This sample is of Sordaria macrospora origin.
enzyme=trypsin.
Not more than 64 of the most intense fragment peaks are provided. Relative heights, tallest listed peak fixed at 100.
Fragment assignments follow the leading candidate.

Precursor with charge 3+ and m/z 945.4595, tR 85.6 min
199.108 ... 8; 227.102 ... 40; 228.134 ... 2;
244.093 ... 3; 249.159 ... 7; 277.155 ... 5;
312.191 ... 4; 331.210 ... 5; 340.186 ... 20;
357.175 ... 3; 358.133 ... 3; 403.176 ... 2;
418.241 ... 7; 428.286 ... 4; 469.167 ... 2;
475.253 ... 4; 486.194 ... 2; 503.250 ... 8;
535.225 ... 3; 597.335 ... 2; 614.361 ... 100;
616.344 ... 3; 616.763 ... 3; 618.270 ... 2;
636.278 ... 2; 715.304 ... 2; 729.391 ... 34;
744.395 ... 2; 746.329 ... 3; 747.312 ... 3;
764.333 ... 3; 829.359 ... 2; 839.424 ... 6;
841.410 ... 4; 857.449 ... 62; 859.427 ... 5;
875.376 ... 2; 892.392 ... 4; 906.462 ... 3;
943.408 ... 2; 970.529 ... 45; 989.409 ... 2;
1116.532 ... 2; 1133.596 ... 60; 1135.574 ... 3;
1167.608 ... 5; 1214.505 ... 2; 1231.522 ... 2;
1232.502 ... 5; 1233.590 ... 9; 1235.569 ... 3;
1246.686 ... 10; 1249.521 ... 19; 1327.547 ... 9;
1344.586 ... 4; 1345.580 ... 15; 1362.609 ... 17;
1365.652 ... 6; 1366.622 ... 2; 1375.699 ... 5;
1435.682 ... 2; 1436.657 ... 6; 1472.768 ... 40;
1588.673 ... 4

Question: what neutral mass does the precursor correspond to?
Multiplying (m/z − 1.00728) by 3 gives a neutral mass of 2833.357 Da.

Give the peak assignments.
614.361 -> y6; 857.449 -> y8; 1133.596 -> y10; 970.529 -> y9; 1472.768 -> y13; 227.102 -> PE internal; 729.391 -> y7; 340.186 -> LPE internal; 1249.521 -> b11; 1362.609 -> b12; 1345.580 -> b12-NH3; 1246.686 -> y11; 503.250 -> PEIY internal; 199.108 -> PE-CO internal; 418.241 -> y4; 249.159 -> IY-CO internal; 839.424 -> y8-H2O; 277.155 -> IY internal; 1232.502 -> b11-NH3; 331.210 -> y3; 1375.699 -> y12; 1344.586 -> b12-H2O; 892.392 -> b7; 1588.673 -> b14; 244.093 -> QD internal; 746.329 -> b6-H2O; 764.333 -> b6; 535.225 -> b4; 357.175 -> IQD internal; 747.312 -> b6-NH3; 906.462 -> y17-NH3++; 358.133 -> NGAD internal; 636.278 -> b5; 1231.522 -> b11-H2O; 597.335 -> y6-NH3; 618.270 -> b5-H2O; 875.376 -> b7-NH3; 989.409 -> b8-NH3; 403.176 -> b3-H2O; 744.395 -> PEIYIQ internal

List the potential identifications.
FSWNTQQNGADLPEIYIQDPVSGVR
P(correct): 99%
Other possibilities: none found

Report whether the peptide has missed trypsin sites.
Zero.

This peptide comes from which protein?
Actin interacting protein 3 C-terminal domain-containing protein (SMACR_00018, A0A8S8ZIN5), residues 583 to 607.